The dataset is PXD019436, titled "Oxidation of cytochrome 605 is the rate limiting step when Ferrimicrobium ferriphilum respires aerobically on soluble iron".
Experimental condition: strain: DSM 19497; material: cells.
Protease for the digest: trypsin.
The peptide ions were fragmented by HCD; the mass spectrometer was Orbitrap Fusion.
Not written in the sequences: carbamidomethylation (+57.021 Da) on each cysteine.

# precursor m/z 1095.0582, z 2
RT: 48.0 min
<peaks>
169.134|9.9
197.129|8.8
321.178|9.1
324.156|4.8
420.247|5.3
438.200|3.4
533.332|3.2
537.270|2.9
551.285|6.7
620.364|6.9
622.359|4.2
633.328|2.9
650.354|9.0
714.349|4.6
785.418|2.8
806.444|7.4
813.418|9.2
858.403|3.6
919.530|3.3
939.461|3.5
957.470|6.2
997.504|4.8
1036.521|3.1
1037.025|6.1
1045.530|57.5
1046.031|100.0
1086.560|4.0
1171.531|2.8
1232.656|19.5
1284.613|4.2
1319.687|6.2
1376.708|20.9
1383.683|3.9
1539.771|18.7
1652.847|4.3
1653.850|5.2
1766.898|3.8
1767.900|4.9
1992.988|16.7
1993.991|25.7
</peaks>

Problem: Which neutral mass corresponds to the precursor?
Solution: A neutral mass of 2188.102 Da follows from (m/z − 1.00728) × 2.

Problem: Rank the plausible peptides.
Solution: VPPENLYGSPSEIWSLVSSK
Probability correct: 99%

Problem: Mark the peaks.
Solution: y(3) 321.178; y(4) 420.247; y(5) 533.332; y(6) 620.364; y(7) 806.444; y(8) 919.530; y(11) 1232.656; y(12) 1319.687; y(13) 1376.708; y(14) 1539.771; y(15) 1652.847; y(16) 1766.898; y(18) 1992.988; y(19)++ 1045.530; b(2) 197.129; b(5) 537.270; b(6) 650.354; b(7) 813.418; b(9) 957.470; b(13) 1383.683; y(19)-NH3++ 1037.025; b(6)-NH3 633.328; b(9)-H2O 939.461; b(10)-H2O 1036.521; a(2) 169.134; a(6) 622.359; a(7) 785.418; p-NH3++ 1086.560; PPE internal 324.156; PPEN internal 438.200; PPENL internal 551.285; PPENLY internal 714.349; y(19)++ M+1 1046.031; y(15) M+1 1653.850; y(16) M+1 1767.900; y(18) M+1 1993.991

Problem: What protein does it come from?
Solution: Putative lipoprotein YerB (yerB, A0A0D8FX20), residues 203 to 222.

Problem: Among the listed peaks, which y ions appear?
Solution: y3, y4, y5, y6, y7, y8, y11, y12, y13, y14, y15, y16, y18 and y19.

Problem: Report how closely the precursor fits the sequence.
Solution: Taking 1095.0599 as the calculated m/z, the error equals -1.5 ppm.